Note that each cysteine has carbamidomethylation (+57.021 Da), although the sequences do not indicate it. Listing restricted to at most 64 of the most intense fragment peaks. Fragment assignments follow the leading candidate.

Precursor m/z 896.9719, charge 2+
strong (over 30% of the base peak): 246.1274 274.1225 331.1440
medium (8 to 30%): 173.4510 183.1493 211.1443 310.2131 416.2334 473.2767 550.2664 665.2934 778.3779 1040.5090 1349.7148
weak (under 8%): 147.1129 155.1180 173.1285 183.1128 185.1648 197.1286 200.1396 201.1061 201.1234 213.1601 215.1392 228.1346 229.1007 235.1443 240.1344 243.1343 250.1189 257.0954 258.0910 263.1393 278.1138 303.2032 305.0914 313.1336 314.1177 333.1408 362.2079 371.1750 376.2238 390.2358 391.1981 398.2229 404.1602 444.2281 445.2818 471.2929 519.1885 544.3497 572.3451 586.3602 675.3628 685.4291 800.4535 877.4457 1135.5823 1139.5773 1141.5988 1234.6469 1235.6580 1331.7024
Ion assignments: 147.1129 y(1) +K | 303.2032 y(3) +GV | 390.2358 y(4) +S | 550.2664 y(5) +C | 665.2934 y(6) +N(+0.98) | 778.3779 y(7) +L | 877.4457 y(8) +V | 1040.5090 y(9) +Y | 1139.5773 y(10) +V | 1349.7148 y(12) +PL | 675.3628 y(12)^2+ | 274.1225 b(2) +CL | 331.1440 b(3) +G | 444.2281 b(4) +I | 1234.6469 y(11)-H2O | 1331.7024 y(12)-H2O | 313.1336 b(3)-H2O | 246.1274 a(2) | 416.2334 a(4) | 183.1493 internal-IP-CO | 185.1648 internal-LV-CO | 211.1443 internal-IP | 213.1601 internal-LV | 235.1443 internal-VY-CO | 263.1393 internal-VY | 305.0914 internal-CSG | 310.2131 internal-PLV | 362.2079 internal-VYV | 376.2238 internal-LVY | 404.1602 internal-CSGV | 473.2767 internal-PLVY | 572.3451 internal-PLVYV | 685.4291 internal-PLVYVL | 1235.6580 y(11)-H2O isotope
Interpretation: CLGIPLVYVLN(+0.98)CSGVK (99%)
Molecular formula: C80H133N19O23S2
Theoretical neutral mass: 1791.9263 Da
Error: +1.6 ppm
Intensity explained: 84%
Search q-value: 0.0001
Species: Fusobacterium nucleatum
Precursor neutral mass: 1791.929 Da
Order taken from the database: C1-L2, P5-L6, G14-V15

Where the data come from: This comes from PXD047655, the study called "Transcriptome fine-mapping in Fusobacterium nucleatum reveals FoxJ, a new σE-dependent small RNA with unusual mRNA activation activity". Sample source (organism): Fusobacterium nucleatum subsp. nucleatum ATCC 23726. The sample: strain: ATCC 23726; material: cells; genome: NZ_CP028109.1. Proteolytic enzyme: trypsin. Setup: Orbitrap Fusion, HCD.